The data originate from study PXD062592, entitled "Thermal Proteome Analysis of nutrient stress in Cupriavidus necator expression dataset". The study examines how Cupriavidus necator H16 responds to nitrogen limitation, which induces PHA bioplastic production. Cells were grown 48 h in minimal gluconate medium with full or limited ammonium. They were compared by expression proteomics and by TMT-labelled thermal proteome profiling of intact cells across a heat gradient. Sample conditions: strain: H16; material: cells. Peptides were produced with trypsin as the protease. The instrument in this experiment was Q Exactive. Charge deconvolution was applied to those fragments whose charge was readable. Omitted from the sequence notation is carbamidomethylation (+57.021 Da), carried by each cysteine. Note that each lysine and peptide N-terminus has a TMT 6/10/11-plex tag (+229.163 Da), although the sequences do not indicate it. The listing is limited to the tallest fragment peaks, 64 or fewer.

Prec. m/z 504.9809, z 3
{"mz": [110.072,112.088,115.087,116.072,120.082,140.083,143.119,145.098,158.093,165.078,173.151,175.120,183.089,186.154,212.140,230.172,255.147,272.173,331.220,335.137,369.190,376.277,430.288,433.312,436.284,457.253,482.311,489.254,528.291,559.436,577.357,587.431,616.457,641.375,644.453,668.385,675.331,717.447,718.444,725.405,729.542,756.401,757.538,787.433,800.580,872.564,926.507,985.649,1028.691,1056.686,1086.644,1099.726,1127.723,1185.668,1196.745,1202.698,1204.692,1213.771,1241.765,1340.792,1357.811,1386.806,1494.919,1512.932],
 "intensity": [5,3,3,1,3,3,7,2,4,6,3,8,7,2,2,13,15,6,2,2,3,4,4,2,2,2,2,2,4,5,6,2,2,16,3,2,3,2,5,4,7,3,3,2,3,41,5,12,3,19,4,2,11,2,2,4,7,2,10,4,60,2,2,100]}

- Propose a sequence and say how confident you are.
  {"KGLDLAANPR": "secure"}

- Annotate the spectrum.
  1512.932 prec
872.564 b4
1056.686 b6
641.375 y6
255.147 y2-17
230.172 tag ion
985.649 b5
1127.723 b7
1241.765 b8
175.120 y1
729.542 a3
272.173 y2
926.507 y9
559.436 a1
158.093 y1-17
528.291 y5
756.401 y7
112.088 R-17 immonium
1028.691 a6
644.453 b2
757.538 b3
369.190 y3-17
587.431 b1
457.253 y4
1213.771 a8
1099.726 a7
616.457 a2

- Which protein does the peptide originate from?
  Pyridoxine/pyridoxamine 5'-phosphate oxidase (pdxH, Q0K7Z0), residues 83 to 92.

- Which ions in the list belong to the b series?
  b1, b2, b3, b4, b5, b6, b7 and b8.

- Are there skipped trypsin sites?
  n = 1; after K1.

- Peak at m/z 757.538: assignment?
  m/z: 757.538 | Ion: b3 | Description: the first 3 residues (KGL), charge 1+